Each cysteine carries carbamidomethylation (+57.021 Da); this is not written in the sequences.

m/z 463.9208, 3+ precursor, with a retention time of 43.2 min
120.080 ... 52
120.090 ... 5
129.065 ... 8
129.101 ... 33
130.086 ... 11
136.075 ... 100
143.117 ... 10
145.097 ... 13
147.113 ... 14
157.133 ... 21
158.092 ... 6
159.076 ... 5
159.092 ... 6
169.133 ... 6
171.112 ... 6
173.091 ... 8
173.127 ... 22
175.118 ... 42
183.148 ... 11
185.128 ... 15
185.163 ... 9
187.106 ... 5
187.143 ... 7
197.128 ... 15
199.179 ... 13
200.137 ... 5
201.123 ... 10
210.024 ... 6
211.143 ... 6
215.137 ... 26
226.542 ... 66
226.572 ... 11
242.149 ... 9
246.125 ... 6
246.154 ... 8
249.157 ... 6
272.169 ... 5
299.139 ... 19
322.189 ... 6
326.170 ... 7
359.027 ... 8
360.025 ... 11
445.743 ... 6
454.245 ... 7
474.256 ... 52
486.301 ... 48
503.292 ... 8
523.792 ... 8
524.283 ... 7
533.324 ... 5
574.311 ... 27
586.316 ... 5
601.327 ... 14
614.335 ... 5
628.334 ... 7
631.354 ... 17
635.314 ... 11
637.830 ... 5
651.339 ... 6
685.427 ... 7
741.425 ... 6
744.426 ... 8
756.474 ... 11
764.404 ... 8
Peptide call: EITVGVRPESFR
Est. probability: 99%
PTMs: none
Molecular formula: C61H100N18O19
Calculated monoisotopic mass: 1388.7412 Da
Cleavages seen: 7 of 11
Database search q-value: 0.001
Measured neutral mass: 1388.741 Da
Residues the ladder does not order: E1-I2, V6-R7, P8-S10
Annotated peaks:
474.256 → y8 2+
120.080 → imm F
175.118 → y1
574.311 → y10 2+
215.137 → a2
635.314 → y5
523.792 → y9 2+
326.170 → b3-H2O
445.743 → y7 2+
158.092 → y1-NH3
322.189 → y2

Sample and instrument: Experimental condition: material: tomb wall material. Proteins were digested with trypsin. Spectra from Orbitrap Exploris 480.